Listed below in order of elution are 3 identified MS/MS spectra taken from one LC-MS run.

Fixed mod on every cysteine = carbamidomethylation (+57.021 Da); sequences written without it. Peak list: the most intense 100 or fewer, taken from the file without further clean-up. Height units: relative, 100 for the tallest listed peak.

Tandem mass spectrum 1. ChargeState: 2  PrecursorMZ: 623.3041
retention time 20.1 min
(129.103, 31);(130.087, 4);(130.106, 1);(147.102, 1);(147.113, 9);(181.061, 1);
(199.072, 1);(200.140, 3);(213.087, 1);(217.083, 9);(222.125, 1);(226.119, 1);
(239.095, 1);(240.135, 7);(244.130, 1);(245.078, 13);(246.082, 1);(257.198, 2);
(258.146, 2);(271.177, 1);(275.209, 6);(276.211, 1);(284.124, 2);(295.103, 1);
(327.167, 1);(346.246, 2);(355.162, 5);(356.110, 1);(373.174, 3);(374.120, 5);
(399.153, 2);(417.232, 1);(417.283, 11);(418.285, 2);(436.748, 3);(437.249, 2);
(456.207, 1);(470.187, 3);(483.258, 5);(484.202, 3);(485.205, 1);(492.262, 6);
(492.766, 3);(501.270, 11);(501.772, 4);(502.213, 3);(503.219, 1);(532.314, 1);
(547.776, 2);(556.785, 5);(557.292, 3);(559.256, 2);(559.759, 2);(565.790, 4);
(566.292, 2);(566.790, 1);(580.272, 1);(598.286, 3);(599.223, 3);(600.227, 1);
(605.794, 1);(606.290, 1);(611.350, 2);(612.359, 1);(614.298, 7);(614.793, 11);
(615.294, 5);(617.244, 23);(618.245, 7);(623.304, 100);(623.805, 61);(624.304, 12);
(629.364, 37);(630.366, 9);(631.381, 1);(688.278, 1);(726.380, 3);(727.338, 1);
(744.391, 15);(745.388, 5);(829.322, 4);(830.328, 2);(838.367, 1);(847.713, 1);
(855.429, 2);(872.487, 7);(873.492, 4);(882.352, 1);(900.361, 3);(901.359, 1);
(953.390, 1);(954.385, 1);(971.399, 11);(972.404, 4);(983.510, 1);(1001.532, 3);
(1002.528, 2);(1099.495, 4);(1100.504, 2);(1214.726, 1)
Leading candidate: DEEKDPDAAKK [0.99]
Formula: C51H84N14O22 | Precursor mass error: +4.2 ppm
Interpreted peaks: 147.11 -> y1, 275.21 -> y2, 346.25 -> y3, 417.28 -> y4, 532.31 -> y5, 629.36 -> y6, 744.39 -> y7, 872.49 -> y8, 436.75 -> y8^2+, 1001.53 -> y9, 501.27 -> y9^2+, 565.79 -> y10^2+, 245.08 -> b2, 374.12 -> b3, 502.21 -> b4, 617.24 -> b5, 829.32 -> b7, 900.36 -> b8, 971.40 -> b9, 1099.50 -> b10, 129.10 -> y1-H2O, 130.09 -> y1-NH3, 257.20 -> y2-H2O, 258.15 -> y5-NH3^2+, 611.35 -> y6-H2O, 726.38 -> y7-H2O, 492.26 -> y9-H2O^2+, 556.79 -> y10-H2O^2+, 356.11 -> b3-H2O, 484.20 -> b4-H2O, 882.35 -> b8-H2O, 953.39 -> b9-H2O, 217.08 -> a2, 614.30 -> p-H2O^2+, 614.79 -> p-NH3^2+, 623.30 -> p^2+, 200.14 -> internal AK, 213.09 -> internal DP, 244.13 -> internal KD, 271.18 -> internal AAK, 284.12 -> internal PDA, 355.16 -> internal PDAA, 373.17 -> internal EKD, 399.15 -> internal DPDA, 456.21 -> internal KDPD, 483.26 -> internal PDAAK, 130.11 -> y1-H2O 13C, 246.08 -> b2 13C, 276.21 -> y2 13C, 418.29 -> y4 13C, 437.25 -> y8^2+ 13C, 485.21 -> b4-H2O 13C, 492.77 -> y9-H2O^2+ 13C, 501.77 -> y9^2+ 13C, 503.22 -> b4 13C, 557.29 -> y10-H2O^2+ 13C, 566.29 -> y10^2+ 13C, 566.79 -> y10^2+ 13C2, 612.36 -> y6-H2O 13C, 615.29 -> p-NH3^2+ 13C, 618.25 -> b5 13C, 623.81 -> p^2+ 13C, 624.30 -> p^2+ 13C2, 630.37 -> y6 13C, 745.39 -> y7 13C, 830.33 -> b7 13C, 873.49 -> y8 13C, 901.36 -> b8 13C, 954.39 -> b9-H2O 13C, 972.40 -> b9 13C, 1002.53 -> y9 13C, 1100.50 -> b10 13C

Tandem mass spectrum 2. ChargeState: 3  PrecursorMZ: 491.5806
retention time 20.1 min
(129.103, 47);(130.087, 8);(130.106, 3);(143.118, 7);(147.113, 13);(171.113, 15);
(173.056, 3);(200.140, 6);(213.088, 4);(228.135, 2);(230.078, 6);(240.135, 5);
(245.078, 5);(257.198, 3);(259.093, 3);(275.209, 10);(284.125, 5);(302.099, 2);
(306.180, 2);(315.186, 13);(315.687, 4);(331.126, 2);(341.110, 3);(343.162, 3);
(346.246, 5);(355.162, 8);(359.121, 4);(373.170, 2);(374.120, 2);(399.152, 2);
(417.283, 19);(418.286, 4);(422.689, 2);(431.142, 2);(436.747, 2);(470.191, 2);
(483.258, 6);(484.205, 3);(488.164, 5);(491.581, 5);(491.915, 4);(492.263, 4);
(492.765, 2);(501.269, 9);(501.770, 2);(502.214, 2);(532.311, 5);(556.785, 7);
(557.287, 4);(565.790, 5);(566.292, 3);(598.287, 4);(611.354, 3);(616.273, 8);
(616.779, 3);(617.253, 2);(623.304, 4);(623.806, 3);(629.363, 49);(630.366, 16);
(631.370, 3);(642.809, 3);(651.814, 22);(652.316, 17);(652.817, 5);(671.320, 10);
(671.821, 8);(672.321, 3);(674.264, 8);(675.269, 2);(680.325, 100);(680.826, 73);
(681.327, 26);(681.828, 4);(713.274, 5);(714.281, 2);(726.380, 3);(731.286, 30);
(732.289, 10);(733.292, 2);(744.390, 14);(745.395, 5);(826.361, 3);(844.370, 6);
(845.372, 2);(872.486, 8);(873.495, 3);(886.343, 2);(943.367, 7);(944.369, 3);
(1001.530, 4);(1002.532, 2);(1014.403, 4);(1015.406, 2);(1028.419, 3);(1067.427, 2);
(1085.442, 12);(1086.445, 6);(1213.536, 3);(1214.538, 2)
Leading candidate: LGGDEEKDPDAAKK [0.99]
Formula: C61H101N17O25 | Precursor mass error: +3.1 ppm
Interpreted peaks: 147.11 -> y1, 275.21 -> y2, 346.25 -> y3, 417.28 -> y4, 532.31 -> y5, 629.36 -> y6, 315.19 -> y6^2+, 744.39 -> y7, 872.49 -> y8, 436.75 -> y8^2+, 1001.53 -> y9, 501.27 -> y9^2+, 565.79 -> y10^2+, 623.30 -> y11^2+, 651.81 -> y12^2+, 680.33 -> y13^2+, 171.11 -> b2, 228.14 -> b3, 343.16 -> b4, 844.37 -> b8, 422.69 -> b8^2+, 129.10 -> y1-H2O, 130.09 -> y1-NH3, 257.20 -> y2-H2O, 611.35 -> y6-H2O, 306.18 -> y6-H2O^2+, 726.38 -> y7-H2O, 556.79 -> y10-H2O^2+, 642.81 -> y12-H2O^2+, 671.32 -> y13-H2O^2+, 826.36 -> b8-H2O, 143.12 -> a2, 200.14 -> a3, 491.58 -> p^3+, 173.06 -> internal GD, 213.09 -> internal DP, 230.08 -> internal GGD, 245.08 -> internal DE, 259.09 -> internal EE, 284.13 -> internal PDA, 302.10 -> internal GDE, 355.16 -> internal PDAA, 359.12 -> internal GGDE, 374.12 -> internal DEE, 399.15 -> internal DPDA, 431.14 -> internal GDEE, 483.26 -> internal PDAAK, 502.21 -> internal DEEK, 130.11 -> y1-H2O 13C, 315.69 -> y6^2+ 13C, 418.29 -> y4 13C, 491.92 -> p^3+ 13C, 501.77 -> y9^2+ 13C, 557.29 -> y10-H2O^2+ 13C, 566.29 -> y10^2+ 13C, 623.81 -> y11^2+ 13C, 630.37 -> y6 13C, 631.37 -> y6 13C2, 652.32 -> y12^2+ 13C, 652.82 -> y12^2+ 13C2, 671.82 -> y13-H2O^2+ 13C, 672.32 -> y13-H2O^2+ 13C2, 680.83 -> y13^2+ 13C, 681.33 -> y13^2+ 13C2, 681.83 -> y13^2+ 13C3, 745.40 -> y7 13C, 845.37 -> b8 13C, 873.50 -> y8 13C, 1002.53 -> y9 13C

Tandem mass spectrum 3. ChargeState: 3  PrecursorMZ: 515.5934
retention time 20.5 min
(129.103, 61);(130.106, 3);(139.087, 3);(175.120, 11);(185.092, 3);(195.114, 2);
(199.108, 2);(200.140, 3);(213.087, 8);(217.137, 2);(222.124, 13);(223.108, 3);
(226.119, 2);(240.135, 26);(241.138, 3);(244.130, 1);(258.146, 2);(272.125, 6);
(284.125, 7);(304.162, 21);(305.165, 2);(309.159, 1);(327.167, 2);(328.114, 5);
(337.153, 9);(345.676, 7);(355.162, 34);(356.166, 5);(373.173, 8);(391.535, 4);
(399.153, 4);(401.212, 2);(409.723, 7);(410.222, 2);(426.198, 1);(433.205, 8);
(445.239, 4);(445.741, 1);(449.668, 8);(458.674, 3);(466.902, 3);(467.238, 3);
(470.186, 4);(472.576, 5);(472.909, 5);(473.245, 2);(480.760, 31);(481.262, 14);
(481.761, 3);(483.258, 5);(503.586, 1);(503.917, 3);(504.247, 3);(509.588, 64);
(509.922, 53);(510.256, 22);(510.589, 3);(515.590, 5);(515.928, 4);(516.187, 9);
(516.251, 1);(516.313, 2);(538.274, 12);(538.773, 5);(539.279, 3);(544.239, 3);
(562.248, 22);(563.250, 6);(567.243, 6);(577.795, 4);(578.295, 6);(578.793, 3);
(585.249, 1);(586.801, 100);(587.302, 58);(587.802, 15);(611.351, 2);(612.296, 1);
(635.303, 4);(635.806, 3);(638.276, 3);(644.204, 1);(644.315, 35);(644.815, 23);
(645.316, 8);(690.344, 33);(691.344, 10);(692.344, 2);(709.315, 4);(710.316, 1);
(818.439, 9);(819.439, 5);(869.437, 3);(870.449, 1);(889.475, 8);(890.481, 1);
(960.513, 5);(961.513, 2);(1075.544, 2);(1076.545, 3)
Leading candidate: EKDPDAAKKEEER [0.99]
Formula: C63H105N19O26 | Precursor mass error: +6.8 ppm
Interpreted peaks: 175.12 -> y1, 304.16 -> y2, 433.21 -> y3, 562.25 -> y4, 690.34 -> y5, 345.68 -> y5^2+, 818.44 -> y6, 409.72 -> y6^2+, 889.48 -> y7, 445.24 -> y7^2+, 960.51 -> y8, 480.76 -> y8^2+, 1075.54 -> y9, 538.27 -> y9^2+, 586.80 -> y10^2+, 391.54 -> y10^3+, 644.32 -> y11^2+, 472.58 -> y12^3+, 258.15 -> b2, 373.17 -> b3, 585.25 -> b5, 544.24 -> y4-H2O, 401.21 -> y6-NH3^2+, 577.80 -> y10-H2O^2+, 635.30 -> y11-H2O^2+, 240.14 -> b2-H2O, 355.16 -> b3-H2O, 567.24 -> b5-H2O, 284.13 -> b5-H2O^2+, 638.28 -> b6-H2O, 709.32 -> b7-H2O, 483.26 -> b9-H2O^2+, 612.30 -> b11-H2O^2+, 509.59 -> p-H2O^3+, 515.59 -> p^3+, 185.09 -> internal DP-CO, 200.14 -> internal AK, 213.09 -> internal DP, 244.13 -> internal KD, 328.11 -> internal DPD, 399.15 -> internal DPDA, 611.35 -> internal PDAAKK, 241.14 -> b2-H2O 13C, 305.17 -> y2 13C, 356.17 -> b3-H2O 13C, 410.22 -> y6^2+ 13C, 445.74 -> y7^2+ 13C, 472.91 -> y12^3+ 13C, 473.25 -> y12^3+ 13C2, 481.26 -> y8^2+ 13C, 481.76 -> y8^2+ 13C2, 509.92 -> p-H2O^3+ 13C, 510.26 -> p-H2O^3+ 13C2, 510.59 -> p-H2O^3+ 13C3, 515.93 -> p^3+ 13C, 538.77 -> y9^2+ 13C, 539.28 -> y9^2+ 13C2, 563.25 -> y4 13C, 578.30 -> y10-H2O^2+ 13C, 578.79 -> y10-H2O^2+ 13C2, 587.30 -> y10^2+ 13C, 587.80 -> y10^2+ 13C2, 635.81 -> y11-H2O^2+ 13C, 644.82 -> y11^2+ 13C, 645.32 -> y11^2+ 13C2, 691.34 -> y5 13C, 692.34 -> y5 13C2, 710.32 -> b7-H2O 13C, 819.44 -> y6 13C, 890.48 -> y7 13C, 961.51 -> y8 13C, 1076.55 -> y9 13C

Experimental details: Taxon: Homo sapiens. Which fragmentation method? HCD.